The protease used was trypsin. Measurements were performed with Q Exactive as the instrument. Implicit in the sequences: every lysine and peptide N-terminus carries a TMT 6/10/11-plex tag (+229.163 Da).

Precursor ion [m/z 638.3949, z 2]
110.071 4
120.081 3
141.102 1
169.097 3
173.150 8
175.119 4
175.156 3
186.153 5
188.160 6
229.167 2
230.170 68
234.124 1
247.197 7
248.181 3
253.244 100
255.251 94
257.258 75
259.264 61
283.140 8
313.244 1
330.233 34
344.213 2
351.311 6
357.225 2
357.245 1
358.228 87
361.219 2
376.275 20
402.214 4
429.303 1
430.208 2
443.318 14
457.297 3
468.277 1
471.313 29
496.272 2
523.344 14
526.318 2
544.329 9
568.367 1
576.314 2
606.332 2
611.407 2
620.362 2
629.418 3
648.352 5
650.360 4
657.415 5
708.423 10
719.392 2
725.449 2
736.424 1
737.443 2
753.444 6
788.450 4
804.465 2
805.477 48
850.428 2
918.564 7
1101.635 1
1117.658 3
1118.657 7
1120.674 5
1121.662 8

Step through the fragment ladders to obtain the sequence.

With m/z 638.3949 and charge 2+, the precursor has a neutral mass of 1274.775 Da.

Series: y; read from: C-terminus; start: water plus a proton (19.018):
y1 376.275: +357.257 = K(+229.16)
y2 523.344: +147.069 = F
y4 708.423: +185.079 = a gap that fits A + N, or G + Q (order open)
y5 805.477: +97.054 = P
y6 918.564: +113.087 = L/I
Gap between the last y ion and the whole peptide (MH+): 357.22 = Q with the terminal +229.16

b series, N-terminal end first, starting from the mass of a proton (1.007):
b1 358.228: +357.221 = Q with the terminal +229.16
b2 471.313: +113.085 = L/I
b3 568.367: +97.054 = P
b5 753.444: +185.077 = a gap that fits A + N, or G + Q (order open)
MH+ minus water minus the last b ion: 504.33 = a gap that fits F + K(+229.16) (order open)

Partial sequence: QLP[185.077 Da]FK. Any L could be I.

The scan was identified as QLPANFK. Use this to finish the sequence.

- AN: calculated 185.080, observed 185.077
Whole peptide: calculated 1274.775 Da, measured 1274.775.

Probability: 0.95
What each peak is: 120.081 (imm(F)), 230.170 (cleaved tag), 283.140 (PAN internal), 330.233 (a1), 358.228 (b1), 376.275 (y1), 430.208 (PANF internal), 443.318 (a2), 471.313 (b2), 523.344 (y2), 568.367 (b3), 620.362 (y3-NH3), 708.423 (y4), 725.449 (a5), 736.424 (b5-NH3), 753.444 (b5), 788.450 (y5-NH3), 805.477 (y5), 918.564 (y6)